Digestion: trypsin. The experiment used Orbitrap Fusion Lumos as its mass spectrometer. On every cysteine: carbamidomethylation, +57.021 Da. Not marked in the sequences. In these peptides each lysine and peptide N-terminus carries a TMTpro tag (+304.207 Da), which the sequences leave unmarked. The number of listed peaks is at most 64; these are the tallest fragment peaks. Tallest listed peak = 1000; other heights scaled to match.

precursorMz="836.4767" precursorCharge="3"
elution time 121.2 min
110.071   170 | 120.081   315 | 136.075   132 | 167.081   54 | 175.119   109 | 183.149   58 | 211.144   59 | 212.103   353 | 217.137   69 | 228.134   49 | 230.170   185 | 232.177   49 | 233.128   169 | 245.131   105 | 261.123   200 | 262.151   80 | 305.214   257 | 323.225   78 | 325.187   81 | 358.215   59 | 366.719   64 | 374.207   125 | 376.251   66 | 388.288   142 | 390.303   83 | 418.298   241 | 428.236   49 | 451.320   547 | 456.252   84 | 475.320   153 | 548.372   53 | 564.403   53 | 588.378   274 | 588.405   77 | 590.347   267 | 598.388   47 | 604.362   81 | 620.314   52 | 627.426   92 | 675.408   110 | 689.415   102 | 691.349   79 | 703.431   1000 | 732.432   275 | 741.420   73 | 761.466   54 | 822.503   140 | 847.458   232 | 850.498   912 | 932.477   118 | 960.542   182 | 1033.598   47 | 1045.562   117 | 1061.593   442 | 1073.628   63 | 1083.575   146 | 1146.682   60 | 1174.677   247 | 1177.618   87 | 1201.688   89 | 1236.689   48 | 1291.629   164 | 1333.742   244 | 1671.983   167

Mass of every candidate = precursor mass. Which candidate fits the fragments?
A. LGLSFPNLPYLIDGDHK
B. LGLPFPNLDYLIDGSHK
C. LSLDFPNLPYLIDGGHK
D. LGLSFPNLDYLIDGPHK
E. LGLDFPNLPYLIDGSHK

LGLDFPNLPYLIDGSHK, option E. Number of matched b and y ions: 9 for A, 13 for B, 4 for C, 9 for D and 18 for E.

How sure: 0.99
Assigned peaks:
451.320 → y1
588.378 → y2
675.408 → y3
732.432 → y4
366.719 → y4^2
847.458 → y5
960.542 → y6
1073.628 → y7
1236.689 → y8
1333.742 → y9
1045.562 → y16^2
418.298 → b1
475.320 → b2
588.405 → b3
703.431 → b4
850.498 → b5
1061.593 → b7
1174.677 → b8
390.303 → a1
822.503 → a5
1033.598 → a7
1146.682 → a8
183.149 → int. LP-CO
211.144 → int. LP
212.103 → int. PN
228.134 → int. NL
233.128 → int. PY-CO
261.123 → int. PY
325.187 → int. PNL
374.207 → int. LPY
110.071 → imm. H
120.081 → imm. F
136.075 → imm. Y
305.214 → intact tag